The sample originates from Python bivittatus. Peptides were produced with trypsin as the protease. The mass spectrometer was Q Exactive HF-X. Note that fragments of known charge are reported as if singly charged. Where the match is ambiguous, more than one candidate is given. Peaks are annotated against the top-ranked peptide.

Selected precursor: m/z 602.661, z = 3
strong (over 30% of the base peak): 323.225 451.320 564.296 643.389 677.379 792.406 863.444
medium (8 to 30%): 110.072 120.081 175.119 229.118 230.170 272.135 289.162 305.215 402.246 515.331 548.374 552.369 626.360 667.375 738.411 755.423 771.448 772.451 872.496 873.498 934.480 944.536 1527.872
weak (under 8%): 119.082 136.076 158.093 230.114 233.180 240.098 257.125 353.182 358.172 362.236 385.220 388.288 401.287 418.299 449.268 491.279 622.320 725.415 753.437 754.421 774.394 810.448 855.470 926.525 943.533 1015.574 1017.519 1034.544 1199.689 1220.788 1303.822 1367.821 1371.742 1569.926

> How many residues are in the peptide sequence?
Residues: 14.

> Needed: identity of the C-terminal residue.
Arginine (R).

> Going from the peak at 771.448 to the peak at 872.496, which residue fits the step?
Gap: 101.048 | Match: threonine (T) | Residue mass: 101.048

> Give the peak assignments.
158.093,y1-NH3
175.119,y1
229.118,int(DL)
230.114,int(TQ)
257.125,int(QQ)
272.135,y2-NH3
289.162,y2
305.215,tag ion
358.172,int(TQQ)
362.236,b1
385.220,y3-NH3
402.246,y3
449.268,b2
515.331,y4
564.296,b3
626.360,y5-NH3
643.389,y5
677.379,b4
754.421,y6-NH3
771.448,y6
774.394,b5-H2O
792.406,b5
855.470,y7-NH3
863.444,b6
872.496,y7
934.480,b7
943.533,y8
1017.519,b8-H2O

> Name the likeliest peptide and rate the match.
(+304.21)-GSDLDAATQQLLNR, probability 0.99

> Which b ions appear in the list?
b1, b2, b3, b4, b5, b6 and b7.